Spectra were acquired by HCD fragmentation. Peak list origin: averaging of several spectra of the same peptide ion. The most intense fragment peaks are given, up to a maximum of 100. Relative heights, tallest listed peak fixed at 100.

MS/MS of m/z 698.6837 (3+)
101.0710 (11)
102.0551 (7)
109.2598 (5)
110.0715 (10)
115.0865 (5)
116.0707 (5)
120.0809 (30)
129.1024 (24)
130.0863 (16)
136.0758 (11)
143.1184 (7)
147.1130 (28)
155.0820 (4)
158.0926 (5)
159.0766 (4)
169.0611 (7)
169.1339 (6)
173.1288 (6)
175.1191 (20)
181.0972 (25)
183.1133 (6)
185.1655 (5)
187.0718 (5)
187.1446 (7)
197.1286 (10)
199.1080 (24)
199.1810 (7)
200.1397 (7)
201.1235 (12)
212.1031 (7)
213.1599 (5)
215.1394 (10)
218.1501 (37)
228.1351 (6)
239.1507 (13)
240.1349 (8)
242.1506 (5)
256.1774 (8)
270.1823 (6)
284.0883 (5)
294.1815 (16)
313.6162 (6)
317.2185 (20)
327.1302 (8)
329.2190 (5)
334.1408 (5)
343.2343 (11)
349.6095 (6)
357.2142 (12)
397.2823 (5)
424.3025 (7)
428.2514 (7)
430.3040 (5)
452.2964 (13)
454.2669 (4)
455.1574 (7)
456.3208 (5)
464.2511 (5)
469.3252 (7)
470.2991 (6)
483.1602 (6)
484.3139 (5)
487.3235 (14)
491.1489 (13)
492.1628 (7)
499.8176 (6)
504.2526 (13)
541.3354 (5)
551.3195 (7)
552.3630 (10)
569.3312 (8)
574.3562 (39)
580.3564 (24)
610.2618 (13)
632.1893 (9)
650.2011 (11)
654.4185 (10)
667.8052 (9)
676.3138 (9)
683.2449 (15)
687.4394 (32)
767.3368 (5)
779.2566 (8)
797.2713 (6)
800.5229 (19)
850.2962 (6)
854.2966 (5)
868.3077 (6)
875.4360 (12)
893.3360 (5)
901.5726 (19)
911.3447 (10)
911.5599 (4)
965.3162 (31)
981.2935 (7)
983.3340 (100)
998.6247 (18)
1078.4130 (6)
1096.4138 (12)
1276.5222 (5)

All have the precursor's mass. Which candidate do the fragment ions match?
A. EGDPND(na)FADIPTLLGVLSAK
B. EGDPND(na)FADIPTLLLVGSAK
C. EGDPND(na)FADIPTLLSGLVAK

Option C. Series b and y, matched ions: 14 for A, 14 for B and 17 for C.

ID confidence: secure
Labelled peaks:
m/z 102.0551: a1
m/z 120.0809: imm. F
m/z 129.1024: y1-H2O
m/z 130.0863: y1-NH3
m/z 147.1130: y1
m/z 159.0766: a2
m/z 169.0611: b2-H2O
m/z 181.0972: int. PT-H2O
m/z 185.1655: int. LV-CO
m/z 187.0718: b2
m/z 187.1446: int. TL-CO
m/z 197.1286: int. TL-H2O
m/z 199.1080: int. PT
m/z 200.1397: y2-H2O
m/z 201.1235: y2-NH3
m/z 212.1031: int. PN
m/z 213.1599: int. LV
m/z 215.1394: int. TL
m/z 218.1501: y2
m/z 270.1823: int. GLV
m/z 284.0883: b3-H2O
m/z 317.2185: y3
m/z 327.1302: int. DPN
m/z 334.1408: int. FAD
m/z 357.2142: int. SGLV
m/z 430.3040: y4
m/z 470.2991: y5-NH3
m/z 487.3235: y5
m/z 499.8176: y10 2+
m/z 569.3312: int. PTLLSG
m/z 574.3562: y6
m/z 632.1893: b6-H2O
m/z 650.2011: b6
m/z 687.4394: y7
m/z 779.2566: b7-H2O
m/z 797.2713: b7
m/z 800.5229: y8
m/z 850.2962: b8-H2O
m/z 868.3077: b8
m/z 901.5726: y9
m/z 965.3162: b9-H2O
m/z 983.3340: b9
m/z 998.6247: y10
m/z 1078.4130: b10-H2O
m/z 1096.4138: b10